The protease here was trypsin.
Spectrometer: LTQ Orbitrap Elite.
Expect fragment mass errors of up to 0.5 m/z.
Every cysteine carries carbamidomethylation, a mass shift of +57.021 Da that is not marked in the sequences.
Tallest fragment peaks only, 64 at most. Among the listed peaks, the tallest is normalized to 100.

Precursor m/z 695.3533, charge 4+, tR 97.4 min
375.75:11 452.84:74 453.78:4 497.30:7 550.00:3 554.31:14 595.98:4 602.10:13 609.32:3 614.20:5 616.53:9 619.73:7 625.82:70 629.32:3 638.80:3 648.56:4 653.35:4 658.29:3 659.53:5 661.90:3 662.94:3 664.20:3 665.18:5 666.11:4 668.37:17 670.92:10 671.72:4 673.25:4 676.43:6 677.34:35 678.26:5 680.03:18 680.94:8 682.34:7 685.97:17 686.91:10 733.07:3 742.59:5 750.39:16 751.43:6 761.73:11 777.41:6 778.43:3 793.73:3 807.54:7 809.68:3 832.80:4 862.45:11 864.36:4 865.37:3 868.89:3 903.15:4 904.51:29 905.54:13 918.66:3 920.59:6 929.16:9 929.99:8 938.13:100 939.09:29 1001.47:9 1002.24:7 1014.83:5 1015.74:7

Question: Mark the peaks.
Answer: 497.30 = y5, 554.31 = y6, 653.35 = y7, 750.39 = y8, 375.75 = y8++, 807.54 = y9, 904.51 = y10, 452.84 = y10++, 1001.47 = y22++, 668.37 = y22+++, 862.45 = y28+++, 664.20 = b7, 777.41 = b8, 602.10 = b19+++, 938.13 = b20++, 625.82 = b20+++, 677.34 = b22+++, 929.16 = b20-H2O++, 751.43 = y8 M+1, 778.43 = b8 M+1, 905.54 = y10 M+1

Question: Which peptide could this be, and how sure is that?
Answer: GHNGLQGLPGLAGHHGDQGAPGPVGPAGPR
Confidence: 99%
Runners-up: none

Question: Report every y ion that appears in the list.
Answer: y5, y6, y7, y8, y9, y10, y22 and y28.

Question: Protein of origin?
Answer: Alpha2 chain of type I collagen (COL1A2, A0A1S7J1Y9), residues 1024 to 1053.

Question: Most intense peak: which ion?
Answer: The peak at m/z 938.13 is b20++: the first 20 residues (GHNGLQGLPGLAGHHGDQGA), charge 2+.